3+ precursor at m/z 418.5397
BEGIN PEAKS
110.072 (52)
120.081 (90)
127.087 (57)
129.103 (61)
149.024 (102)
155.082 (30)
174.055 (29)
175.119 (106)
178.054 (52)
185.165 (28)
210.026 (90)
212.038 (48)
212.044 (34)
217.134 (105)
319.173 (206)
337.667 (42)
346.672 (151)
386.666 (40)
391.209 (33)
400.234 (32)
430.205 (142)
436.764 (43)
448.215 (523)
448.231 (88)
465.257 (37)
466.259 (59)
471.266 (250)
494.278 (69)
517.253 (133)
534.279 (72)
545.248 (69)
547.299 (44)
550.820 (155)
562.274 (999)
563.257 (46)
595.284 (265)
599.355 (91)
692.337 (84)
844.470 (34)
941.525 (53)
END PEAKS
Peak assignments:
  562.274 b5
  448.215 y4
  595.284 y5
  319.173 y3
  346.672 y6^2+
  430.205 y4-H2O
  175.119 y1
  120.081 imm(F)
  448.231 b4
  692.337 y6
  534.279 a5
  545.248 b5-NH3
  337.667 y6-H2O^2+
  391.209 b3
Putative peptide: RSFGNPFEGSR (firm)
Formula: C54H80N18O17 | Precursor error: +1.9 ppm | Explained intensity: 62% | Bonds covered: 7 of 10 | Source protein: Calcium/calmodulin-dependent protein kinase kinase 2 (CAMKK2, Q96RR4) | Location: 494-504 | Taxon: Homo sapiens

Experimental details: The specimen is from Homo sapiens. Experimental condition: strain: U2OS; material: cells; method: Q Exactive HF; fraction: F6. Enzyme: trypsin. Dissociation method: HCD.